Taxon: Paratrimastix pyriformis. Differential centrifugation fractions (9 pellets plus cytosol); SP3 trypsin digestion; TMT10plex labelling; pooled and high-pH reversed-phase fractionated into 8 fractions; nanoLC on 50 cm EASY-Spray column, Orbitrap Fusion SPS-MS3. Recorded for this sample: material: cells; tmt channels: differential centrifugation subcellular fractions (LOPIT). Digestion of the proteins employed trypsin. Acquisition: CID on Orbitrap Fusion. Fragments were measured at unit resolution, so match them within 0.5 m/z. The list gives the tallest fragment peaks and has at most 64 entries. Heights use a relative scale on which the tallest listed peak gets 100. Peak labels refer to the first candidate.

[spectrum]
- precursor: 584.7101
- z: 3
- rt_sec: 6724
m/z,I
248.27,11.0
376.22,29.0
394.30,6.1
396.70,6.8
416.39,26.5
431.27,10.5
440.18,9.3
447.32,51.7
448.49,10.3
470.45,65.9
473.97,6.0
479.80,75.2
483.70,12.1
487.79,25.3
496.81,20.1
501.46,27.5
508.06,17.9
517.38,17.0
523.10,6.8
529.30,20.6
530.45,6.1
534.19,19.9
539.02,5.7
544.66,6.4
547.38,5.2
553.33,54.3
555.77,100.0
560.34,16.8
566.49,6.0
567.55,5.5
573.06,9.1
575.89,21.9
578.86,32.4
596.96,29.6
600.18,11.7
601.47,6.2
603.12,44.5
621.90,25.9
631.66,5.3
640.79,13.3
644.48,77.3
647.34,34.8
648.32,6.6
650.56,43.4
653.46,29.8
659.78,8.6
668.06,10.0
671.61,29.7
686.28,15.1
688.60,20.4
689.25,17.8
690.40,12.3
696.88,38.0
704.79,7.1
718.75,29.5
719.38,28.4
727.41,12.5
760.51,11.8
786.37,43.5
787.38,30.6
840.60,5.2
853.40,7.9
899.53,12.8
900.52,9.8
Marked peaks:
mz,ion
376.22,y1 +K[TMT6plex]
447.32,y2 +A
560.34,y3 +L
647.34,y4 +S
760.51,y5 +L
396.70,b6(2+)
440.18,b7(2+) +S
496.81,b8(2+) +L
553.33,b9(2+) +L
596.96,b10(2+) +S
653.46,b11(2+) +L
689.25,b12(2+) +A
431.27,b7-H2O(2+)
487.79,b8-H2O(2+)
644.48,b11-H2O(2+)
578.86,precursor-H2O(3+)
448.49,y2 M+1
648.32,y4 M+1
Possible sequences:
1) [TMT6plex]-LIAHAGSLLSLAK[TMT6plex] [99%]
Modified residues: a TMT 6/10/11-plex tag on the N-terminus and a TMT 6/10/11-plex tag on K13; Formula: C75[13C]8H144N18[15N]2O20; Calculated mass: 1751.1075 Da; Error: +0.6 ppm; Backbone bonds with an ion: 7 of 12; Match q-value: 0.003; Source protein: Nucleolar protein 58 (PAPYR_4660, A0ABQ8URK7); Position in protein: 292-304; Species: Paratrimastix pyriformis; Neutral mass: 1751.108 Da; Order not fixed by the main ion series: L1-G6